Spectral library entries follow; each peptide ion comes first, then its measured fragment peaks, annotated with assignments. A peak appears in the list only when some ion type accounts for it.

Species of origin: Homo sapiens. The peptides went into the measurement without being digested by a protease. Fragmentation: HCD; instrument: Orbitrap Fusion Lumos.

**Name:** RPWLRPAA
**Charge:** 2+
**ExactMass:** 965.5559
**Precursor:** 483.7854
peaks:
475.272:100 = p-NH3²⁺
810.463:85 = y7
692.399:39 = b5-NH3
474.781:38 = p-H2O²⁺
355.216:30 = b5²⁺
258.144:26 = y3
405.735:20 = y7²⁺
346.703:15 = b5-NH3²⁺
713.406:11 = y6
395.229:9 = b6-NH3²⁺
553.327:8 = b4
112.087:8 = imm. R-NH3
709.427:7 = b5
527.331:6 = y5
254.160:6 = b2
Posterior probability: 98%

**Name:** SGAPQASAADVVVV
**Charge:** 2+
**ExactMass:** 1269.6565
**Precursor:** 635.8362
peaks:
955.447:100 = b11
856.379:86 = b10
217.155:66 = y2
1054.517:35 = b12
937.434:29 = b11-H2O
226.119:24 = internal PQ
297.155:21 = internal APQ
512.245:20 = b6
199.144:16 = y2-H2O
1036.502:14 = b12-H2O
599.281:13 = b7
723.342:12 = b9-H2O
838.368:11 = b10-H2O
927.453:11 = a11
670.316:11 = b8
118.086:10 = y1
216.098:10 = b3
526.265:9 = internal PQASAA
1026.525:8 = a12
652.307:8 = b8-H2O
145.061:7 = b2
441.209:7 = b5
384.188:7 = internal PQAS
286.140:7 = internal ADV
143.082:6 = internal AA
169.097:6 = internal AP
Posterior probability: 99%

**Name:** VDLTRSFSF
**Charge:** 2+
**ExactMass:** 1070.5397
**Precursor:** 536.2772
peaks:
857.452:100 = y7
972.479:93 = y8
744.368:51 = y6
166.086:42 = y1
120.081:31 = imm. F
215.103:31 = b2
906.469:27 = b8
819.437:27 = b7
187.108:26 = a2
253.118:26 = y2
791.442:15 = a7
643.320:12 = y5
888.457:11 = b8-H2O
878.473:9 = a8
954.469:9 = y8-H2O
672.368:9 = b6
839.440:6 = y7-H2O
235.108:6 = y2-H2O
585.336:5 = b5
801.432:3 = b7-H2O
429.233:3 = b4
726.357:3 = y6-H2O
187.144:3 = internal LT-CO
328.187:2 = b3
215.139:2 = internal LT
Posterior probability: 99%

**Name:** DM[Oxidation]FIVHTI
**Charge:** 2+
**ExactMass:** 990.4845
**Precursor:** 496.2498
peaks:
263.069:100 = b2
729.430:73 = y6
370.208:61 = y3
132.102:57 = y1
451.266:53 = y4-H2O
711.419:47 = y6-H2O
352.198:46 = y3-H2O
199.071:46 = b2-CH4SO
582.361:34 = y5
469.275:32 = y4
233.150:29 = y2
410.138:27 = b3
110.071:27 = imm. H
350.218:17 = internal IVH
564.351:17 = y5-H2O
464.249:16 = p-CH4SO²⁺
120.081:14 = imm. F
338.182:11 = internal VHT
346.139:8 = b3-CH4SO
558.294:7 = b5-CH4SO
Posterior probability: 99%